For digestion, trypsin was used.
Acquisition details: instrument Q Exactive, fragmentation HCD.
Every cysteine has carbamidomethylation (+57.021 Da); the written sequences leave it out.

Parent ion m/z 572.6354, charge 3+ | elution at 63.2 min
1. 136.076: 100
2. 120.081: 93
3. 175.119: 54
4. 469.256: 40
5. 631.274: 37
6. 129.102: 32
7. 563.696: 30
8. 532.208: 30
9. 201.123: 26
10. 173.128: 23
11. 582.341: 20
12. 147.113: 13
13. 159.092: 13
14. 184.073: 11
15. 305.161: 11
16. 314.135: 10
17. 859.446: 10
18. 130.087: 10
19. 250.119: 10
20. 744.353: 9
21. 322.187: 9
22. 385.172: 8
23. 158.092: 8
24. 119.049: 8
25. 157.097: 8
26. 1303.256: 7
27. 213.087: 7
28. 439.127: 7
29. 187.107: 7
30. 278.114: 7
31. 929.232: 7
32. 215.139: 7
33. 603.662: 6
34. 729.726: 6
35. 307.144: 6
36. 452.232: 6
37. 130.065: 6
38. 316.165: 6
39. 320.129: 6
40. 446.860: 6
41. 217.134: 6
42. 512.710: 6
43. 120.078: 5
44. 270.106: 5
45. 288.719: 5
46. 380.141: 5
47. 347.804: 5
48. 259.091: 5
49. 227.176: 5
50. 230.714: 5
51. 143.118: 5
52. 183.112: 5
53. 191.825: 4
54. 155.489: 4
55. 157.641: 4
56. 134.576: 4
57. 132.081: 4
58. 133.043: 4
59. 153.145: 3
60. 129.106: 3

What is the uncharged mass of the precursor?
A neutral mass of 1714.884 Da follows from (m/z − 1.00728) × 3.

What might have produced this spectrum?
* PDTAM[Oxidation]VLINYIFFR, high

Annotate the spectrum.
{"imm F": 120.08, "imm Y": 136.08, "y1-NH3": 158.09, "y1": 175.12, "b2": 213.09, "internal LI": 227.18, "internal NY-CO": 250.12, "internal NY": 278.11, "y2-NH3": 305.16, "b3": 314.14, "internal TAM[Oxidation]": 320.13, "y2": 322.19, "b4": 385.17, "y3-NH3": 452.23, "y3": 469.26, "b5": 532.21, "y4": 582.34, "b6": 631.27, "b7": 744.35, "y6": 859.45}

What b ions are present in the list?
b2, b3, b4, b5, b6 and b7.

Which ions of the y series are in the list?
y1, y2, y3, y4 and y6.